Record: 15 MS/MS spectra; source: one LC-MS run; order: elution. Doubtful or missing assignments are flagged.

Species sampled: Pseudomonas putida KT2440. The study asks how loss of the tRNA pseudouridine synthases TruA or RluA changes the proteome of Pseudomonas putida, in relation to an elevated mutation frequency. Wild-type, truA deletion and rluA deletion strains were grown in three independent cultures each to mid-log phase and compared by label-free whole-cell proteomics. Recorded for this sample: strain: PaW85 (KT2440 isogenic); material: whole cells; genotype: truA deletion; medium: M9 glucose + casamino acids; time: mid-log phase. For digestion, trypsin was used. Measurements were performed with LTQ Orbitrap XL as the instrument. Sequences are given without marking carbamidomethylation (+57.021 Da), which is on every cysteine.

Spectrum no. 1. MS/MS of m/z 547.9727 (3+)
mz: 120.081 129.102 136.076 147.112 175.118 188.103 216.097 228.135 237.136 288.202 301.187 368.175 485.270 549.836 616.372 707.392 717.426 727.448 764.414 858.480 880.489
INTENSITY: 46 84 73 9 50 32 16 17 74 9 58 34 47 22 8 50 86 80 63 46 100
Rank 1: INAEDPKKFIPSPGK via the M+1 peak
Certainty: 0.90
Close rivals: -
Monoisotopic mass: 1639.8934 Da; From protein: Biotin carboxylase (accC, Q88QD6); Location: 342-356; Measured neutral mass: 1640.896 Da (M+1 peak); Order taken from the database: A3-D5, P6-I10, P11-S12, P13-G14
Peaks accounted for:
147.112  y1
301.187  y3
485.270  y5
549.836  y10 2+
707.392  y13 2+
764.414  y14 2+
228.135  b2
129.102  y1-H2O
120.081  imm(F)

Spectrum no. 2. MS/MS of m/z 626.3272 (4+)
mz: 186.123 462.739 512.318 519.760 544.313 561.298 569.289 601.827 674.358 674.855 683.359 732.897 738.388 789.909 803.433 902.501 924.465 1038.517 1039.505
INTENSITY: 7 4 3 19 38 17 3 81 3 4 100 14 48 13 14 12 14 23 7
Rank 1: NQRPELWNVYN(deam)GKVNKGESIR
Certainty: 0.90
Close rivals: -
Monoisotopic mass: 2501.2775 Da; From protein: Sulfate adenylyltransferase subunit 2 (cysD, Q88NA9); Location: 161-181; Measured neutral mass: 2501.280 Da; Order taken from the database: N1-L6, G12-K13, N15-K16, G17-R21
Peaks accounted for:
561.298  y5
803.433  y7
902.501  y8
544.313  y10 2+
601.827  y11 2+
683.359  y12 2+
732.897  y13 2+
789.909  y14 2+
738.388  b6
924.465  b7
462.739  b7 2+
1038.517  b8
519.760  b8 2+
569.289  b9 2+
674.358  y12-H2O 2+
674.855  y12-NH3 2+
186.123  int. GK

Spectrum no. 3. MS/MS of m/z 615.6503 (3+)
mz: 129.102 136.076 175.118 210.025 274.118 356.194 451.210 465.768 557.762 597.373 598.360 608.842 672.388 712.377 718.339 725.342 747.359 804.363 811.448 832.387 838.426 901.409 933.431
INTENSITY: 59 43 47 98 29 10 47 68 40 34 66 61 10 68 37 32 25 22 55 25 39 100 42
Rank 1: HQYILGVVTNGNADVSR via the M+2 peak
Certainty: 0.85
Close rivals: none of these (prob. 0.15)
Monoisotopic mass: 1841.9384 Da; From protein: (S)-2-haloacid dehalogenase (had, Q88CF0); Location: 120-136; Measured neutral mass: 1843.929 Da (M+2 peak); Order taken from the database: H1-G6, G11-S16
Peaks accounted for:
175.118  y1
718.339  y7
832.387  y8
933.431  y9
712.377  b6
811.448  b7
136.076  imm(Y)

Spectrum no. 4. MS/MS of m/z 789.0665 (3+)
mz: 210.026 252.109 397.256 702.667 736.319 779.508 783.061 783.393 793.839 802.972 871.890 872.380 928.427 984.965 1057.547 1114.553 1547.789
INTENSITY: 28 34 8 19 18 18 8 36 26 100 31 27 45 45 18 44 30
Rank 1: HNEEYERVEGLDN(deam)GVILHLK
Certainty: 0.90
Close rivals: -
Monoisotopic mass: 2364.1710 Da; From protein: Soluble pyridine nucleotide transhydrogenase (sthA, Q88KY8); Location: 235-254; Measured neutral mass: 2364.178 Da; Order taken from the database: E3-D12, G14-V15, H18-K20
Peaks accounted for:
397.256  y3
779.508  y7
1057.547  y18 2+
1114.553  y19 2+
252.109  b2
736.319  b12 2+
793.839  b13 2+
871.890  b15 2+
928.427  b16 2+
984.965  b17 2+
783.061  parent-H2O 3+
783.393  parent-NH3 3+

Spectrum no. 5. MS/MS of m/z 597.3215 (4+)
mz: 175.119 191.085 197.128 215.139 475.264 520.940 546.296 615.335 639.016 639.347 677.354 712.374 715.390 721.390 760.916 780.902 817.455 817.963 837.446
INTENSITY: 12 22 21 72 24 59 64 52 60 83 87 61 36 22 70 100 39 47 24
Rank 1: ELLDAGLLHEDVNTVAGHGLRR via the M+1 peak
Certainty: 0.90
Close rivals: -
Monoisotopic mass: 2384.2561 Da; From protein: Phosphogluconate dehydratase (edd, Q88P43); Location: 359-380; Measured neutral mass: 2385.257 Da (M+1 peak); Order taken from the database: E1-L3, G6-L7, H9-E10, D11-R21
Peaks accounted for:
175.119  y1
780.902  y14 2+
520.940  y14 3+
837.446  y15 2+
615.335  y17 3+
639.016  y18 3+
677.354  y19 3+
546.296  b10 2+
475.264  y9-NH3 2+
639.347  y12-NH3 2+
215.139  a2

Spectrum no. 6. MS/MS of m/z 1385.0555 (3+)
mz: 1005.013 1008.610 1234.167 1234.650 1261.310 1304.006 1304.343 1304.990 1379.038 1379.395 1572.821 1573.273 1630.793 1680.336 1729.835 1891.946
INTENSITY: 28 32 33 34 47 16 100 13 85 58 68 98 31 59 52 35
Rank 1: IEKPVKVVDN(deam)TLQTAQQAYEASNPAPVRQEQPAVNYR
Certainty: 0.10
Close rivals: IEKPVKVVDNTLQTAQQAYEASNPAPVRQEQPAVN(deam)YR (prob. 0.10); IEKPVKVVDNTLQTAQQAYEASNPAPVRQ(deam)EQPAVNYR (prob. 0.05); IEKPVKVVDNTLQTAQ(deam)QAYEASNPAPVRQEQPAVNYR (prob. 0.05); none of these (prob. 0.70)
Measured neutral mass: 4152.145 Da
Peaks accounted for for the leading candidate:
1573.273  y28 2+
1630.793  y29 2+
1680.336  y30 2+
1729.835  y31 2+
1891.946  y34 2+
1304.343  y35 3+
1008.610  b9
1005.013  y18-NH3 2+
1379.038  parent-H2O 3+
1379.395  parent-NH3 3+

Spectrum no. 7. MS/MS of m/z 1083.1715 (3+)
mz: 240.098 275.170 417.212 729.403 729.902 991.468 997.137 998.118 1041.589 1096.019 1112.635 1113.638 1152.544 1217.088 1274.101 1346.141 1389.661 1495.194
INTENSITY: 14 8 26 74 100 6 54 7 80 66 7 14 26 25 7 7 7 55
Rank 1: EQPDSGSIEIGETVQLACVDQSREDLDGAK via the M+1 peak
Certainty: 0.40
Close rivals: none of these (prob. 0.60)
Measured neutral mass: 3246.493 Da (M+1 peak)
Peaks accounted for:
275.170  y3
1096.019  y20 2+
1152.544  y21 2+
1217.088  y22 2+
1495.194  y28 2+
997.137  y28 3+
240.098  b2-H2O

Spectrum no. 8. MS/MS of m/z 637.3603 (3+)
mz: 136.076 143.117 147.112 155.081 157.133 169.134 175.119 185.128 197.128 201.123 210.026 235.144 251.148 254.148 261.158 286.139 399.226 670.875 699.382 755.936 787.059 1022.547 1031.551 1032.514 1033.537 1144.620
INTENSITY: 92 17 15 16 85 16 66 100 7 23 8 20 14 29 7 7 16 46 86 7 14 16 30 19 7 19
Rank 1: LAVDIGPVIDAEAKAGIEK via the M+1 peak
Certainty: 0.90
Close rivals: -
Monoisotopic mass: 1908.0568 Da; From protein: Bifunctional protein PutA (putA, Q88D80); Location: 950-968; Measured neutral mass: 1909.059 Da (M+1 peak); Order taken from the database: L1-A2, V3-D4, P7-V8, D10-E18
Peaks accounted for:
147.112  y1
1031.551  y10
1144.620  y11
670.875  y13 2+
699.382  y14 2+
755.936  y15 2+
185.128  b2
399.226  b4
157.133  a2
155.081  int. GP
169.134  int. PV-CO
197.128  int. PV
254.148  int. GPV
286.139  int. AVD

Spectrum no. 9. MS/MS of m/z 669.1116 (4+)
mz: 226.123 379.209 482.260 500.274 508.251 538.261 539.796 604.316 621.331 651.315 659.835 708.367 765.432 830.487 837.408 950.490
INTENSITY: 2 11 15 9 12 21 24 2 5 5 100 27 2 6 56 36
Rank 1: ADIKTWGDVGVTGDLANKPIQLFGR via the M+2 peak
Certainty: 0.60
Close rivals: none of these (prob. 0.40)
Measured neutral mass: 2672.417 Da (M+2 peak)
Peaks accounted for:
379.209  y3
830.487  y7
765.432  y14 2+

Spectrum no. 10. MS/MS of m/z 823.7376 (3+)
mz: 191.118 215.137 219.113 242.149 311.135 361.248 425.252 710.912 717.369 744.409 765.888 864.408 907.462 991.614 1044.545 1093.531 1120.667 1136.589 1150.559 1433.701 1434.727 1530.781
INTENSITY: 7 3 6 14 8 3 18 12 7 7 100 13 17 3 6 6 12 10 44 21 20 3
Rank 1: QQAYFSVNPPSVGWYQQELAR via the M+1 peak
Certainty: 0.85
Close rivals: none of these (prob. 0.15)
Monoisotopic mass: 2467.1921 Da; From protein: N-acetylmuramoyl-L-alanine amidase (amiD, Q88RJ9); Location: 192-212; Measured neutral mass: 2468.191 Da (M+1 peak); Order taken from the database: Q1-N8, P10-V12, Q16-R21
Peaks accounted for:
744.409  y6
907.462  y7
1093.531  y8
1150.559  y9
1433.701  y12
717.369  y12 2+
1530.781  y13
765.888  y13 2+
311.135  b3-NH3

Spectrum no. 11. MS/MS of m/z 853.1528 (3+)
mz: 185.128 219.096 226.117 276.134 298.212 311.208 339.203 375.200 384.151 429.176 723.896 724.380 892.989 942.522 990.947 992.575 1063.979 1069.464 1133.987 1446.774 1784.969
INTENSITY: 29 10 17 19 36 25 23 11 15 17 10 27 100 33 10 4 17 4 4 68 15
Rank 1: ALLFQVVPAGLPYDVVNQPMKKK via the M+2 peak
Certainty: 0.60
Close rivals: none of these (prob. 0.40)
Measured neutral mass: 2556.437 Da (M+2 peak)
Peaks accounted for:
1446.774  y12
723.896  y12 2+
1784.969  y16
892.989  y16 2+
942.522  y17 2+
185.128  b2
298.212  b3
226.117  int. QP
276.134  int. FQ
339.203  int. PAGL
375.200  int. FQV

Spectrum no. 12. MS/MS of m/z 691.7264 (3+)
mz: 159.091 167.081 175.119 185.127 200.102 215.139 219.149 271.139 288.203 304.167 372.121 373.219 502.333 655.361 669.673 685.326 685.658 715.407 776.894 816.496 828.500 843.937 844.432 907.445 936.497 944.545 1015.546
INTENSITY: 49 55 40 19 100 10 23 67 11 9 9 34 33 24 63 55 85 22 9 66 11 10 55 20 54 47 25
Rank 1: LPEKAIAEYLQSNITLLR via the M+1 peak
Certainty: 0.90
Close rivals: -
Monoisotopic mass: 2071.1677 Da; From protein: Aconitate hydratase B (acnB, Q88KF1); Location: 614-631; Measured neutral mass: 2072.157 Da (M+1 peak); Order taken from the database: L1-Y9, S12-I14, T15-L16
Peaks accounted for:
175.119  y1
288.203  y2
502.333  y4
816.496  y7
944.545  y8
1015.546  b9

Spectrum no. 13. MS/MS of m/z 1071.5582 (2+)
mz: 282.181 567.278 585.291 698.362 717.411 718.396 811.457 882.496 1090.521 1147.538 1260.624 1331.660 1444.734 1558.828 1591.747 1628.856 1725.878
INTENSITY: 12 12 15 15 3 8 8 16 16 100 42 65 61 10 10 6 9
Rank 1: LTDSPAILAIGEQDLGLQ(deam)MR
Certainty: 0.55
Close rivals: LTDSPAILAIGEQ(deam)DLGLQMR (prob. 0.30); none of these (prob. 0.15)
From protein: Chaperone protein HtpG (htpG, Q88FB9); Location: 539-558; Measured neutral mass: 2141.102 Da
Peaks accounted for for the leading candidate:
718.396  y6
1090.521  y9
1147.538  y10
1260.624  y11
1331.660  y12
1444.734  y13
1628.856  y15
585.291  b6
698.362  b7
811.457  b8
882.496  b9
567.278  b6-H2O
282.181  int. PAI

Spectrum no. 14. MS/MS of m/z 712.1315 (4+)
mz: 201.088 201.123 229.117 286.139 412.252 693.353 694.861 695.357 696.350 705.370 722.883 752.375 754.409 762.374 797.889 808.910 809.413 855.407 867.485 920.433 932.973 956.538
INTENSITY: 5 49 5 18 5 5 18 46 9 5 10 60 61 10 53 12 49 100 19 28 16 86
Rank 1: GKGITPEALLTFIDGLDM(ox)PAEAKAELK via the M+1 peak
Certainty: 0.90
Close rivals: -
Monoisotopic mass: 2843.4990 Da; From protein: Adenylosuccinate lyase (purB, Q88FR7); Location: 412-438; Measured neutral mass: 2844.497 Da (M+1 peak); Order taken from the database: G1-A8, T11-F12, G15-M18, P19-K27
Peaks accounted for:
956.538  y9
694.861  y13 2+
752.375  y14 2+
808.910  y15 2+
932.973  y17 2+
754.409  b8
867.485  b9
201.088  int. EA
201.123  int. ID-CO
229.117  int. ID
286.139  int. IDG
695.357  y13 2+ 13C
809.413  y15 2+ 13C

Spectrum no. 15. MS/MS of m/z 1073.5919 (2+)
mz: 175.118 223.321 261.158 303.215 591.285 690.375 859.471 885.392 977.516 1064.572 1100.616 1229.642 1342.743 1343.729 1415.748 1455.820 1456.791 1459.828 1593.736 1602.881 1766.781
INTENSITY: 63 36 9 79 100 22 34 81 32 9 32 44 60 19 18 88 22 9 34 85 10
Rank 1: SIVDKFLIELQAQLEDKR via the M+1 peak
Certainty: 0.90
Close rivals: -
Monoisotopic mass: 2144.1841 Da; From protein: ATP-dependent serine protease (clpA, Q88FS5); Location: 664-681; Measured neutral mass: 2145.169 Da (M+1 peak); Order taken from the database: S1-K5, L10-Q11, A12-D16
Peaks accounted for:
175.118  y1
303.215  y2
859.471  y7
1100.616  y9
1229.642  y10
1342.743  y11
1455.820  y12
1602.881  y13
690.375  b6
977.516  b17-NH3 2+
1064.572  parent-NH3 2+
261.158  int. FL